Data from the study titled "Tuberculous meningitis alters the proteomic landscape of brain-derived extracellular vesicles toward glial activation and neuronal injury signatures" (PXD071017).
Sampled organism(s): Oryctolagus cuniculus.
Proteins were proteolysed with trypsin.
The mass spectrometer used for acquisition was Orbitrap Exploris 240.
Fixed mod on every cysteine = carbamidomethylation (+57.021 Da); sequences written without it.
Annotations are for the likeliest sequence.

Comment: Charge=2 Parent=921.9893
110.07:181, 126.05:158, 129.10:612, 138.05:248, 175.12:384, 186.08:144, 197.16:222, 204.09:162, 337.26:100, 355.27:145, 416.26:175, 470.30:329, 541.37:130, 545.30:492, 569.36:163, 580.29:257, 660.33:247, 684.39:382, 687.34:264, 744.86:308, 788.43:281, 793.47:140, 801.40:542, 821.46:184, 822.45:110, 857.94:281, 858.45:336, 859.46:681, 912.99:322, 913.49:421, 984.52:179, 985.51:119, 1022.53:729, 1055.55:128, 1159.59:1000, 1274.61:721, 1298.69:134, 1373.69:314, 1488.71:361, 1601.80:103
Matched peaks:
mz,ion
1159.59,y10
1022.53,y9
1274.61,y11
859.46,y8
801.40,y14 2+
545.30,y5
913.49,p-NH3 2+
175.12,y1
684.39,b6
1488.71,y13
858.45,y15 2+ iso1
470.30,b4
912.99,p-H2O 2+
1373.69,y12
744.86,y13 2+
788.43,y7
857.94,y15 2+
687.34,y12 2+
580.29,y10 2+
660.33,y6
821.46,b7
110.07,imm H
984.52,b8
416.26,y4
569.36,b5
355.27,b3
1298.69,b11
541.37,a5
1055.55,b9
1601.80,y14
337.26,b3-H2O
Shortlist:
* KLIDVDHYAKDEVAAR (almost certain, 99%)
Elemental formula: C81H131N23O26
Intensity explained: 84%
Backbone bonds with an ion: 13 of 15
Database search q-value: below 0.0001
Protein: Spectrin alpha chain, non-erythrocytic 1 (SPTAN1, G1T346)
Protein positions: 680-695
Organism: Oryctolagus cuniculus
Measured neutral mass: 1841.964 Da
Order not fixed by the main ion series: V13-A15